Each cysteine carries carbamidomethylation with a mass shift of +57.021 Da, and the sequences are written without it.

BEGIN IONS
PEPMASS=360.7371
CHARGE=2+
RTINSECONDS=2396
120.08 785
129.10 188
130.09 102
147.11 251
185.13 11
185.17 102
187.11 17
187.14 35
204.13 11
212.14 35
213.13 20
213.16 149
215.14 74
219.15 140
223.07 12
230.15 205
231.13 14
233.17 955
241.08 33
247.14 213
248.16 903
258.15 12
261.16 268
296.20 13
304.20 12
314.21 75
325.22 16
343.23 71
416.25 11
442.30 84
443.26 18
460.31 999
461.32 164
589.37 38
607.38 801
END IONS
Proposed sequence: LFVLTK (tentative, 45%); alternatively IFVLTK (tentative, 45%); alternatively LFVITK (speculative, 5%)
These differ only by I and L, which have the same mass.
Marked peaks (best match): y4 (460.31); a2 (233.17); y2 (248.16); y5 (607.38); Imm-F (120.08); b2 (261.16); y1 (147.11); internal FV (247.14); y2-18 (230.15); y1-18 (129.10); internal VL (213.16); internal FV-28 (219.15); internal VL-28 (185.17); y1-17 (130.09); y4-18 (442.30); internal VLT (314.21); internal LT (215.14); y3-18 (343.23); y5-18 (589.37); internal LT-28 (187.14); y2-17 (231.13); internal VLT-18 (296.20); y5^2 (304.20)

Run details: Derived from Homo sapiens. Proteolytic enzyme: trypsin. Fragmentation used: HCD.